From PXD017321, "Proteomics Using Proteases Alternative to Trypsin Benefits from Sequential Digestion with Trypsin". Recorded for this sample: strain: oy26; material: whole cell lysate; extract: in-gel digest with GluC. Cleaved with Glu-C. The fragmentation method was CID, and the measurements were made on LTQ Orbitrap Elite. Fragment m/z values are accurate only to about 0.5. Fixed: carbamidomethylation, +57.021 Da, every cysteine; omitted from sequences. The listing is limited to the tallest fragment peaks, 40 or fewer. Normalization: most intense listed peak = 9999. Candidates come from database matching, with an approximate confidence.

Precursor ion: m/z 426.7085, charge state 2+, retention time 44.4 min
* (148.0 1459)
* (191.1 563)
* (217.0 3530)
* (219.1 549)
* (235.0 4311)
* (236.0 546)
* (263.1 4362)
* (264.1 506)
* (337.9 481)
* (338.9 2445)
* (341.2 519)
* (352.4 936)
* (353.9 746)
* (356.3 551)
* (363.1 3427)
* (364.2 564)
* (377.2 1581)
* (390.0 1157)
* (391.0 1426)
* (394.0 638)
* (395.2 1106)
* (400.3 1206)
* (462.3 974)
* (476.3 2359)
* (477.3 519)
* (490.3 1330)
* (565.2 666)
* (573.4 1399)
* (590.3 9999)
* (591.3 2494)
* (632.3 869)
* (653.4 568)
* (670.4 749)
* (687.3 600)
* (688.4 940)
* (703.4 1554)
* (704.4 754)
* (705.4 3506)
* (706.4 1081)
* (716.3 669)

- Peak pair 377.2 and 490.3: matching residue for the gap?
  The difference is 113.1, which corresponds to leucine or isoleucine (L/I), residue mass 113.1.

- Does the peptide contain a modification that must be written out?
  No modifications to list.

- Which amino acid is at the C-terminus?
  E, glutamate.

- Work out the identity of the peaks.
  148.0 (y1+), 235.0 (y2+ or a2+), 263.1 (b2+), 363.1 (y3+), 364.2 (y3+ isotope), 377.2 (b3+), 476.3 (y4+), 477.3 (y4+ isotope), 490.3 (b4+), 573.4 (y5-NH3+), 590.3 (y5+), 591.3 (y5+ isotope), 688.4 (b6-NH3+ or y6-NH3+), 705.4 (y6+), 706.4 (y6+ isotope)

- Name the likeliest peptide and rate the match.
  FDNLKSE
How sure: 99%
Also possible: -

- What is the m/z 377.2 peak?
  That peak, m/z 377.2, is b3+: the first 3 residues (FDN), charge 1+.

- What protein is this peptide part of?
  Sporulation-specific protein 15 (spo15, Q10411), residues 331 to 337.